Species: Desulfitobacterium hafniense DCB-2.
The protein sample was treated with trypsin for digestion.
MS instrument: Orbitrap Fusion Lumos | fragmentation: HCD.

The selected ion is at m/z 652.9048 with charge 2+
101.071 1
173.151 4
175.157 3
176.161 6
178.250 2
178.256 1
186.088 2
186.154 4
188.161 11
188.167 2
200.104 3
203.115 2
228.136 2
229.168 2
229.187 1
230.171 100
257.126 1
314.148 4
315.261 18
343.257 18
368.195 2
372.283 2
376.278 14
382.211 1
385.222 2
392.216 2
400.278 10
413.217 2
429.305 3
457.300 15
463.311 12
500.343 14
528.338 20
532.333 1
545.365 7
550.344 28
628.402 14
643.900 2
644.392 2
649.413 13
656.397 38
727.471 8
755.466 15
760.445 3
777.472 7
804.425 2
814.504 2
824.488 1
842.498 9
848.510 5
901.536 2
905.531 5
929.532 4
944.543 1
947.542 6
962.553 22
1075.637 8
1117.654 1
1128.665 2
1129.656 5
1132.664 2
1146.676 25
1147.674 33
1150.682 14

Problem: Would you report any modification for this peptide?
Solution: Yes, as follows: a TMT 6/10/11-plex tag on the N-terminus and a TMT 6/10/11-plex tag on K9.

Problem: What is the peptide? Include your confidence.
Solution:
1) [TMT6plex]-LGGAQVSSK[TMT6plex] [confident]

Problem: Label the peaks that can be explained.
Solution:
ion	m/z
tag ion	230.171
b5	656.397
y3	550.344
y8	962.553
b4	528.338
a1	315.261
b1	343.257
b3	457.300
b6	755.466
y1	376.278
a5	628.402
a4	500.343
y4	649.413
y2	463.311
b2	400.278
b7	842.498
a6	727.471
y5	777.472
y7	905.531
y6	848.510
internal GGAQ	314.148
b8	929.532
a3	429.305
y5-NH3	760.445
internal AQ	200.104
internal GGA	186.088
a7	814.504
parent-NH3++	644.392
a8	901.536
parent-H2O++	643.900
internal QV	228.136
a2	372.283
internal GAQ	257.126
Q immonium	101.071
y3-H2O	532.333
y8-H2O	944.543
b7-H2O	824.488